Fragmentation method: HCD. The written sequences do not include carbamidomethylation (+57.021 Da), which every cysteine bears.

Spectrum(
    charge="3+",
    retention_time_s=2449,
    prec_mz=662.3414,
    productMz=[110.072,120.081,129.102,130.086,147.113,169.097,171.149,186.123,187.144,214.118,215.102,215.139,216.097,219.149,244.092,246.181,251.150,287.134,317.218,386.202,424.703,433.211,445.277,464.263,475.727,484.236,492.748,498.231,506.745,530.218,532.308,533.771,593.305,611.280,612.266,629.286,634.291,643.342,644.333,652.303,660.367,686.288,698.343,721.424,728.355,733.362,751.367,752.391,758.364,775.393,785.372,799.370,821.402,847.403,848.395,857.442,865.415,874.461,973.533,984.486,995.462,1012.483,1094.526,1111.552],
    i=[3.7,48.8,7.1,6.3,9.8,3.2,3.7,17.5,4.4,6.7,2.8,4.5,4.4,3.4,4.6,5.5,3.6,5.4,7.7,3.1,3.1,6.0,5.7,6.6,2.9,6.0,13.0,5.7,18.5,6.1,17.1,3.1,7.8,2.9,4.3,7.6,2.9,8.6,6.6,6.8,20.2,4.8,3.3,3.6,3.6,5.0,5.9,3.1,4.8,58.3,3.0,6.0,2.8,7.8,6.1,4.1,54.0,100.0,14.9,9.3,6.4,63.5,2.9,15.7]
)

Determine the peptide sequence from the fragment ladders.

Taking the precursor at m/z 662.3414 with its charge of 3+, we get a neutral mass of 1984.002 Da.

y ions: C-terminus first, starting mass water plus a proton (19.018):
y1 147.113: +128.095 = K
y2 246.181: +99.068 = V
y3 317.218: +71.037 = A
y4 445.277: +128.059 = Q
y5 532.308: +87.031 = S
y6 660.367: +128.059 = Q
y7 775.393: +115.026 = D
y8 874.461: +99.068 = V
y9 973.533: +99.072 = V
Intact peptide (MH+) less the final y ion: 1011.48 = an unassigned stretch

Reading the b ions from the N-terminus, with a proton (1.007) as the start:
b2 214.118: +213.111 = a gap that could be G + R, or N + V
b4 464.263: +250.145 = a gap that could be H + L/I
b5 593.305: +129.042 = E
b7 751.367: +158.062 = a gap that could be A + S, or G + T
b8 865.415: +114.048 = N
b9 1012.483: +147.068 = F
b10 1111.552: +99.069 = V

Partial sequence: [gap 213.111][gap 250.145]E[gap 158.062]NFVVDQSQAVK.

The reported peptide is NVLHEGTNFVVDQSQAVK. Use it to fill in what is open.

Gap 213.111 -> NV (213.111)
Gap 250.145 -> LH (250.143)
Gap 158.062 -> GT (158.069)
Calculated mass 1984.001 Da; observed 1984.002 Da.

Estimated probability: 99%
Marked peaks: 147.113 (y1), 246.181 (y2), 317.218 (y3), 445.277 (y4), 532.308 (y5), 660.367 (y6), 775.393 (y7), 874.461 (y8), 973.533 (y9), 214.118 (b2), 464.263 (b4), 593.305 (b5), 751.367 (b7), 865.415 (b8), 433.211 (b8^2), 1012.483 (b9), 506.745 (b9^2), 1111.552 (b10), 129.102 (y1-H2O), 130.086 (y1-NH3), 643.342 (y6-NH3), 758.364 (y7-NH3), 857.442 (y8-NH3), 821.402 (y15-NH3^2), 733.362 (b7-H2O), 847.403 (b8-H2O), 848.395 (b8-NH3), 424.703 (b8-NH3^2), 995.462 (b9-NH3), 498.231 (b9-NH3^2), 1094.526 (b10-NH3), 186.123 (a2), 984.486 (a9), 215.102 (internal VD), 216.097 (internal TN), 244.092 (internal DQ), 251.150 (internal LH), 287.134 (internal SQA), 386.202 (internal SQAV), 110.072 (immonium H), 120.081 (immonium F)